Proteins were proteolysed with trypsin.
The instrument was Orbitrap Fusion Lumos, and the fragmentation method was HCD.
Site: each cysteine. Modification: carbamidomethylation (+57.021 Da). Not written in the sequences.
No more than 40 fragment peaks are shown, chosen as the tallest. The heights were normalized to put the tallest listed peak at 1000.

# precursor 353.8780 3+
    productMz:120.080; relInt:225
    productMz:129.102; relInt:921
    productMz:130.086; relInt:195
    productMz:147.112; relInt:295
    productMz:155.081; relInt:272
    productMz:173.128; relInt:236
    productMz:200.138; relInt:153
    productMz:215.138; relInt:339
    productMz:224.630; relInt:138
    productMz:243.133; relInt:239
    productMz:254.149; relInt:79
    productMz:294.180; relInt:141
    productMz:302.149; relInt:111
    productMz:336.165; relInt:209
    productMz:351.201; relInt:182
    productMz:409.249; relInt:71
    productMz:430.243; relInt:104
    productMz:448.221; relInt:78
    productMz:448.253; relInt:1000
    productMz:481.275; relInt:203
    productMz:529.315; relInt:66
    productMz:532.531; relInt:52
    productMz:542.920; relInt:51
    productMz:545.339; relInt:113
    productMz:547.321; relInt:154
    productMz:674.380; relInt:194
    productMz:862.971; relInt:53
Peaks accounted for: immonium F (120.080), y(1)-H2O (129.102), y(1)-NH3 (130.086), y(1) (147.112), int(PG) (155.081), int(AK) (200.138), a(2) (215.138), y(4)++ (224.630), b(2) (243.133), int(VPG) (254.149), y(2) (294.180), int(PGF) (302.149), y(3) (351.201), y(8)++ (409.249), y(4)-H2O (430.243), y(4) (448.253), y(5) (547.321)
Putative peptide: IEAAKVPGFK (confidence 0.99)
Modifications: none
Molecular formula: C50H82N12O13
Theoretical neutral mass: 1058.6124 Da
Explained intensity: 79%
Cleavages seen: 6 of 9